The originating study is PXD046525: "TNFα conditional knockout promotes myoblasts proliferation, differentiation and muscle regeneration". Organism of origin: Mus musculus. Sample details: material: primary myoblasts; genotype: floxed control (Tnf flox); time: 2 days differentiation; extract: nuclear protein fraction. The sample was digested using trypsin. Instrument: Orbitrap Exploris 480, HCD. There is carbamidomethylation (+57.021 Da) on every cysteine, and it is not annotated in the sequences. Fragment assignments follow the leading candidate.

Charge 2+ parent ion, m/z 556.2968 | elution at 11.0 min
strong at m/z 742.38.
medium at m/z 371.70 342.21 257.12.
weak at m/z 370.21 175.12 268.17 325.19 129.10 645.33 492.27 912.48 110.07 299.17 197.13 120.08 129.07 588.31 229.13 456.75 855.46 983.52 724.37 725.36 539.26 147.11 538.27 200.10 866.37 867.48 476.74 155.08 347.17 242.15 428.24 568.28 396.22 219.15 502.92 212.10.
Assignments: y1 +R = 175.12 | y3 +GD = 347.17 | y5 +P[Oxidation]K = 588.31 | y6 +G = 645.33 | y7 +P = 742.38 | y7²⁺ = 371.70 | y8²⁺ +L = 428.24 | y9 +G = 912.48 | y9²⁺ = 456.75 | y10 +A = 983.52 | y10²⁺ = 492.27 | b2 +GA = 129.07 | b3 +A = 200.10 | b4 +G = 257.12 | b5 +L = 370.21 | y7-H2O = 724.37 | y7-NH3 = 725.36 | a4 = 229.13 | a5 = 342.21 | int PG = 155.08 | int P[Oxidation]K = 242.15 | int GLP = 268.17 | int GP[Oxidation]K = 299.17 | int GLPG = 325.19 | int PGP[Oxidation]K = 396.22 | int PGP[Oxidation]KGD = 568.28
Rank 1: GAAGLPGP[Oxidation]KGDR - moderate, 75% or other - very low, 25%